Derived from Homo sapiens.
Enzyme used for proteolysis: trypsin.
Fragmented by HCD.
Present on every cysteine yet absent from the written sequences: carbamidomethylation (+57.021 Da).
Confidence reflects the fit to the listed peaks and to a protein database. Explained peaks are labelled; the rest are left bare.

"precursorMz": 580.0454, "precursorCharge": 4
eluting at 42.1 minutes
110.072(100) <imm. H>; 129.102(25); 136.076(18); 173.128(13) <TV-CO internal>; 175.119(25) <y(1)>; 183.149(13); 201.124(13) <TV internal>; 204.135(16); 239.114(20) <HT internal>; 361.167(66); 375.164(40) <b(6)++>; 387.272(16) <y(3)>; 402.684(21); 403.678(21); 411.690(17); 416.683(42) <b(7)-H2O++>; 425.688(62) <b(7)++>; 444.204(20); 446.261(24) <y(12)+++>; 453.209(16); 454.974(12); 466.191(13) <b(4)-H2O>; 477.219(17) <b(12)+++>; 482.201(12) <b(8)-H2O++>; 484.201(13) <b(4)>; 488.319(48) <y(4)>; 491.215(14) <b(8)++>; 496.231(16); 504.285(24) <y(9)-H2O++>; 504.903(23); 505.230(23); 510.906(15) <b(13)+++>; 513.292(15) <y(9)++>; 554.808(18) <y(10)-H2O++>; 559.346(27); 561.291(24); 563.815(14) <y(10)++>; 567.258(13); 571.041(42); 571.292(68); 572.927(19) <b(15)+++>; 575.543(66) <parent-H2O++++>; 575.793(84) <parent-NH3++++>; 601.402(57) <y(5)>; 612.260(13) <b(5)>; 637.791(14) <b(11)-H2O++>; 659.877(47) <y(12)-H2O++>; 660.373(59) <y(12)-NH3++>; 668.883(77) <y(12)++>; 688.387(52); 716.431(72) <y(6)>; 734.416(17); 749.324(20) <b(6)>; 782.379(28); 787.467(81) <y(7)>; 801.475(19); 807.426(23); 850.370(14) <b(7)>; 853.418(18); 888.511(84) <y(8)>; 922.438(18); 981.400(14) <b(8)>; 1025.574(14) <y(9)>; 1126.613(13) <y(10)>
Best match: (pyro)-QDKEQHTMPLTHTADITVLR
Confidence: very strong
Alternatives: n/a
Mods: cyclisation to pyroglutamate on the N-terminus
Formula: C99H161N29O33S
Precursor error: -0.3 ppm
Measured neutral mass: 2316.152 Da
Stretches of unproven order: Q1-E4, P9-L10, V18-L19